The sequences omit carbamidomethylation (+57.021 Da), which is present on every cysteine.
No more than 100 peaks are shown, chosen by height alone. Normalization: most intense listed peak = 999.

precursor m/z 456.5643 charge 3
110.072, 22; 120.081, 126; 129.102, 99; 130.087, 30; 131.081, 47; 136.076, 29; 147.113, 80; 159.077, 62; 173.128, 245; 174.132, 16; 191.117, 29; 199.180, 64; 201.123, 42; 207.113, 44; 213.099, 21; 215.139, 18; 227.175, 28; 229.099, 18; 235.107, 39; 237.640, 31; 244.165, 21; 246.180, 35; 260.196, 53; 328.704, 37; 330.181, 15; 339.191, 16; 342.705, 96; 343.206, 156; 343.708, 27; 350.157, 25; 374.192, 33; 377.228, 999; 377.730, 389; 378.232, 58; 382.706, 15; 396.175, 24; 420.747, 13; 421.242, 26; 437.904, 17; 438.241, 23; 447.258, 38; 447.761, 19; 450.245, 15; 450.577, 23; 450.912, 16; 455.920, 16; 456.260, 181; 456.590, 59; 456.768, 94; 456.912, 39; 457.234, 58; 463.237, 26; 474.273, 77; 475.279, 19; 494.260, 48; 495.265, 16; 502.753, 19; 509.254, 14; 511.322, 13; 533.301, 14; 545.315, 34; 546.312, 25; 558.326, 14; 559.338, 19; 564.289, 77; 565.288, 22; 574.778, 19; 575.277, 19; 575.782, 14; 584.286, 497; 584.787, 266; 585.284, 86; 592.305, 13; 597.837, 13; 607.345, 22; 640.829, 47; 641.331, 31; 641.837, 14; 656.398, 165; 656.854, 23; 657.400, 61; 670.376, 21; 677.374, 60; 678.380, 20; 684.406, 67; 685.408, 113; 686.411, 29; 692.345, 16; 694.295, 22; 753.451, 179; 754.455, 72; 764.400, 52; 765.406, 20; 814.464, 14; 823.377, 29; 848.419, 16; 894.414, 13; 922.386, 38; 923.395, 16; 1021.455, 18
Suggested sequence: SLYRDGMAPMVK 0.99
Modifications: none | Monoisotopic mass: 1366.6737 Da | Intensity explained: 28% | Measured neutral mass: 1366.671 Da | Order taken from the database: R4-G6, P9-M10
What each peak is: 584.286 -> y10^2; 584.787 -> y10^2 M+1; 173.128 -> a2; 129.102 -> y1-18; 585.284 -> y10^2 M+2; 147.113 -> y1; 474.273 -> y4; 640.829 -> y11^2; 201.123 -> b2; 246.180 -> y2; 545.315 -> y5; 237.640 -> y4^2; 641.331 -> y11^2 M+1; 130.087 -> y1-17; 136.076 -> imm. Y; 823.377 -> b7; 475.279 -> y4 M+1; 502.753 -> y9^2; 229.099 -> internal-PM; 692.345 -> b6; 174.132 -> a2 M+1; 641.837 -> y11^2 M+2; 894.414 -> b8

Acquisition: Sample details: run type: standard. Tandem mass spectra were obtained by HCD. The peptides are synthetic standards.